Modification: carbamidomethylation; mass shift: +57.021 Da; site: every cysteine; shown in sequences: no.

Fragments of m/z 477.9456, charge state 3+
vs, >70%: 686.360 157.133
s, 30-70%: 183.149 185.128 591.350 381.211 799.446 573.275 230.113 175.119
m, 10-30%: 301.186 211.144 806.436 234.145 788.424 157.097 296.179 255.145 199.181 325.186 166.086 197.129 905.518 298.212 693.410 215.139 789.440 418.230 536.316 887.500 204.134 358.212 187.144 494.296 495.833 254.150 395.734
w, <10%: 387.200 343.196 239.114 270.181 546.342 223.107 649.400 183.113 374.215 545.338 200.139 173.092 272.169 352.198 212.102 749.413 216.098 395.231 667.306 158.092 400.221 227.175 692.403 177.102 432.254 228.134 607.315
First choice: ALITQVGGTPIFSK
Posterior probability: 99%
Modifications: none | Calculated monoisotopic mass: 1430.8133 Da | Explained intensity: 37% | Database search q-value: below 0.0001 | From protein: Oligopeptide/dipeptide uptake family ABC transporter, periplasmic substrate-binding protein (yejA, Q5LMM6) | Taxon: Ruegeria pomeroyi
Labelled peaks: 234.145: y2, 381.211: y3, 494.296: y4, 591.350: y5, 296.179: y5²⁺, 692.403: y6, 749.413: y7, 806.436: y8, 905.518: y9, 185.128: b2, 298.212: b3, 788.424: y8-H2O, 887.500: y9-H2O, 157.133: a2, 216.098: internal GGT, 325.186: internal ITQ-H2O, 343.196: internal ITQ, 358.212: internal PIF

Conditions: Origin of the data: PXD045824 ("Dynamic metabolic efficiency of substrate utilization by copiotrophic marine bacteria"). The study's record names Alteromonas macleodii and Ruegeria pomeroyi DSS-3. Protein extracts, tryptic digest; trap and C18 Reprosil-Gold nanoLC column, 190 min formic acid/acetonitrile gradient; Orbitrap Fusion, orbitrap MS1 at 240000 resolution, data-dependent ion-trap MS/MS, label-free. Enzyme used for proteolysis: trypsin. Spectra were acquired on Orbitrap Fusion.